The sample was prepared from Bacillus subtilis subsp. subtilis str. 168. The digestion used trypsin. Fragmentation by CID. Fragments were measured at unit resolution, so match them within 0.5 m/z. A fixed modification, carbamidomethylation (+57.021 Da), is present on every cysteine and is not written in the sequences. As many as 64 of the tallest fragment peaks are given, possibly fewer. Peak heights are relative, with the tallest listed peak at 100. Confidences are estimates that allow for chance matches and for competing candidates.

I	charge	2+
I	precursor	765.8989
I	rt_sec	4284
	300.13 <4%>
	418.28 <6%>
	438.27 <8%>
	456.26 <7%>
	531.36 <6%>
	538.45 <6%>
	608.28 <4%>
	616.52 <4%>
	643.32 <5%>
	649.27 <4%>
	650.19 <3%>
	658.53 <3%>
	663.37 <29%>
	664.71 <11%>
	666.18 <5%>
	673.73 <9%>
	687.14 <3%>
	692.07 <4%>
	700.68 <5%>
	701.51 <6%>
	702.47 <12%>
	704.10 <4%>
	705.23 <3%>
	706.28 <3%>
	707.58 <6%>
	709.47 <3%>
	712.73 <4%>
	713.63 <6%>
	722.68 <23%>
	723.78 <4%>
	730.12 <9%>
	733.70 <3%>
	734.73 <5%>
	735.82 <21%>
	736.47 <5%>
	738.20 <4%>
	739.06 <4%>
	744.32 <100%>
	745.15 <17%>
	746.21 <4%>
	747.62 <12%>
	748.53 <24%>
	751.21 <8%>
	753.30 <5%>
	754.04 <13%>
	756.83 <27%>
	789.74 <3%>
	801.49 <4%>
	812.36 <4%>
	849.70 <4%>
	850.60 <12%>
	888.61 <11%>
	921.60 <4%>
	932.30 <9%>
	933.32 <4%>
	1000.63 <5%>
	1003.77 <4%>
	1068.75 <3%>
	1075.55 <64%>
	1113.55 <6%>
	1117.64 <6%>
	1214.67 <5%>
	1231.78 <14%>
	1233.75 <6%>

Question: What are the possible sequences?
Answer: LWNNDSVK(carb)IEAAK
ID confidence: good, 90%
Runners-up: none

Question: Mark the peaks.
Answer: 756.83 (precursor-H2O(2+)), 1231.78 (y11), 702.47 (y6), 888.61 (y8), 730.12 (b6), 1113.55 (b9), 418.28 (y4), 531.36 (y5), 1117.64 (y10), 643.32 (b5), 1000.63 (b8), 300.13 (b2), 812.36 (b7-NH3), 709.47 (y12(2+))